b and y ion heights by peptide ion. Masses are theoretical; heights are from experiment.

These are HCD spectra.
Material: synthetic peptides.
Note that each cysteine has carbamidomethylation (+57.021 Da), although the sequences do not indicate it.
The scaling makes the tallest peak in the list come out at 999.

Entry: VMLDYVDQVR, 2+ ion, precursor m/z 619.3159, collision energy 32
175.119	82	y(1)
231.116	499	b(2)
274.187	31	y(2)
344.200	29	b(3)
390.206	20	y(6)^2+
402.246	197	y(3)
459.227	42	b(4)
504.261	9	y(8)^2+
517.273	262	y(4)
616.341	305	y(5)
622.291	17	b(5)
779.405	560	y(6)
894.432	781	y(7)
964.444	2	b(8)
1007.516	999	y(8)
1138.556	120	y(9)

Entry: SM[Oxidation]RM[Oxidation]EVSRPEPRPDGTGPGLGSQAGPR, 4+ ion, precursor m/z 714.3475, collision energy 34
175.119	101	y(1)
329.193	79	y(3)
400.230	148	y(4)
470.254	204	y(10)^2+
505.231	112	b(8)^2+
528.289	89	y(5)
567.600	390	b(14)^3+
615.321	70	y(6)
618.279	278	b(10)^2+
672.342	677	y(7)
683.839	116	y(15)^2+
730.045	348	y(22)^3+
773.060	94	y(23)^3+
785.426	73	y(8)
810.416	999	y(17)^2+
819.053	100	b(23)^3+
822.071	88	y(24)^3+
842.448	160	y(9)
842.732	57	b(24)^3+
861.739	56	b(25)^3+
923.464	397	y(19)^2+
939.501	137	y(10)
996.522	81	y(11)
1154.591	517	y(13)

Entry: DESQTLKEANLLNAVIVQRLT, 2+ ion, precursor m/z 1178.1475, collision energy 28
389.251	141	y(3)
460.167	126	b(4)
517.309	279	y(4)
561.215	196	b(5)
616.378	556	y(5)
674.299	231	b(6)
729.462	601	y(6)
777.454	177	y(14)^2+
802.394	82	b(7)
828.530	172	y(7)
841.502	191	y(15)^2+
898.044	154	y(16)^2+
899.567	174	y(8)
931.437	418	b(8)
948.568	267	y(17)^2+
1002.474	211	b(9)
1012.597	100	y(18)^2+
1013.610	420	y(9)
1056.113	612	y(19)^2+
1062.076	210	b(19)^2+
1116.517	90	b(10)
1118.618	680	b(20)^2+
1120.634	999	y(20)^2+
1126.694	345	y(10)
1229.601	76	b(11)
1239.778	115	y(11)
1342.685	92	b(12)
1353.821	173	y(12)
1424.858	115	y(13)
1553.901	106	y(14)
1626.833	75	b(15)

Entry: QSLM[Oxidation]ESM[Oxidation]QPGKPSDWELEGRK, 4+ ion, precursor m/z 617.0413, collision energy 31
147.113	127	y(1)
216.098	239	b(2)
301.685	194	y(5)^2+
360.235	261	y(3)
366.206	46	y(6)^2+
459.246	158	y(7)^2+
476.217	42	b(4)
489.278	532	y(4)
500.260	215	y(13)^3+
560.275	48	y(9)^2+
591.958	89	y(15)^3+
602.362	714	y(5)
608.801	623	y(10)^2+
620.969	303	y(16)^3+
663.983	375	y(17)^3+
672.849	56	y(11)^2+
701.360	118	y(12)^2+
712.994	376	y(18)^3+
731.405	237	y(6)
749.886	999	y(13)^2+
750.689	137	y(19)^3+
930.949	64	y(16)^2+
995.470	97	y(17)^2+
1216.596	168	y(10)